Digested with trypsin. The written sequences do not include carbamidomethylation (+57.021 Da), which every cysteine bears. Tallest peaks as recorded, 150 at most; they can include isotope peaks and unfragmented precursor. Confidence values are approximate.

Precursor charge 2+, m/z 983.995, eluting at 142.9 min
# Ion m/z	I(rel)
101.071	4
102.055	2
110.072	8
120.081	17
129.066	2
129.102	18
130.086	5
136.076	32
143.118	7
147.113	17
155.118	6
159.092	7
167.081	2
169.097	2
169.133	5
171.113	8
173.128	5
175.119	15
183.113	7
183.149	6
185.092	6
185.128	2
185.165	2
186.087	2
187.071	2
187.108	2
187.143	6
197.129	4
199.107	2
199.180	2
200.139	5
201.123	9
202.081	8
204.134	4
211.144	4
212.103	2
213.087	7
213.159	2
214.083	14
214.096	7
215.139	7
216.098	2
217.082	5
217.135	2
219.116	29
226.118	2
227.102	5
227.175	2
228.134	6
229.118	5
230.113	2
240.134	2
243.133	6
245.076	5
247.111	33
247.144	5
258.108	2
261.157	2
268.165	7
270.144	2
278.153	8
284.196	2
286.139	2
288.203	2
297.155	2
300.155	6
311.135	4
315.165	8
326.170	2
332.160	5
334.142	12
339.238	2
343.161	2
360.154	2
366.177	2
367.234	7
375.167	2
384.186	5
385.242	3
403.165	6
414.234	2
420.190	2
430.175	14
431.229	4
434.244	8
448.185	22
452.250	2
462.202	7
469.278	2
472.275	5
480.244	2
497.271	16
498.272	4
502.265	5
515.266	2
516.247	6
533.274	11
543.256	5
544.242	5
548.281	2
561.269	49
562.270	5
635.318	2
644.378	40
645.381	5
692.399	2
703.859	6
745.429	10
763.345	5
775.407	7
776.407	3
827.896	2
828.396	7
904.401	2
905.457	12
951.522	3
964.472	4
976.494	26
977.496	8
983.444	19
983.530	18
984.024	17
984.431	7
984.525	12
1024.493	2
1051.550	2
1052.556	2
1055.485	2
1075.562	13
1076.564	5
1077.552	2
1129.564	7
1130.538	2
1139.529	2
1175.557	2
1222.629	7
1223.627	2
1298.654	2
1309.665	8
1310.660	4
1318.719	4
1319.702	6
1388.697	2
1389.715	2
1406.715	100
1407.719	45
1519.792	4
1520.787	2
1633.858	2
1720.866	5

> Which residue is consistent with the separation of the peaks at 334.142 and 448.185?
The interval measures 114.043 and matches asparagine (N), residue mass 114.043.

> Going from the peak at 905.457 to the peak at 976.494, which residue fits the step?
Here the gap is 71.037, a match for alanine (A) with its residue mass of 71.037.

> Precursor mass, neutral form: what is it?
The value is 1965.975 Da, the product of (m/z − 1.00728) and 2.

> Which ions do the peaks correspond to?
120.081 [imm. F], 129.102 [y1-H2O], 130.086 [y1-NH3], 143.118 [internal VA-CO], 147.113 [y1], 167.081 [internal PS-H2O], 169.097 [internal VS-H2O], 171.113 [internal VA], 183.113 [b2-CH4SO], 183.149 [internal LP-CO], 185.092 [internal PS], 187.108 [internal VS], 199.107 [internal TP], 200.139 [internal NL-CO], 202.081 [internal SN], 211.144 [internal LP], 219.116 [a2], 228.134 [internal NL], 247.111 [b2], 247.144 [internal FV], 268.165 [internal PLG], 270.144 [b3-CH4SO], 278.153 [y2], 297.155 [internal SNL-H2O], 315.165 [internal SNL], 332.160 [internal PSF], 334.142 [b3], 367.234 [internal PLGV], 384.186 [b4-CH4SO], 414.234 [internal VSNL], 420.190 [a4], 430.175 [b4-H2O], 431.229 [internal PSFV], 434.244 [y4], 448.185 [b4], 497.271 [b5-CH4SO], 498.272 [internal PLGVM], 502.265 [internal PSFVA], 533.274 [a5], 543.256 [b5-H2O], 544.242 [b5-NH3], 561.269 [b5], 562.270 [b5 M+1], 644.378 [y6], 645.381 [y6 M+1], 703.859 [y13 2+], 745.429 [y7], 905.457 [y8], 976.494 [y9], 977.496 [y9 M+1], 1075.562 [y10], 1076.564 [y10 M+1], 1222.629 [y11], 1223.627 [y11 M+1], 1309.665 [y12], 1310.660 [y12 M+1], 1388.697 [y13-H2O], 1406.715 [y13], 1407.719 [y13 M+1], 1519.792 [y14], 1520.787 [y14 M+1], 1720.866 [y16]

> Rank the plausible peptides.
M[Oxidation]VSNLPSFVACTPLGVMK
Estimated probability: 99%
Lower-ranked matches: -

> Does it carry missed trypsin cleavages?
No missed cleavages.

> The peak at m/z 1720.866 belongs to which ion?
You are looking at y16 at m/z 1720.866, which corresponds to the last 16 residues (SNLPSFVACTPLGVMK), charge 1+.

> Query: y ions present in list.
y1, y2, y4, y6, y7, y8, y9, y10, y11, y12, y13, y14 and y16.

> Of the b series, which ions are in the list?
b2, b3, b4 and b5.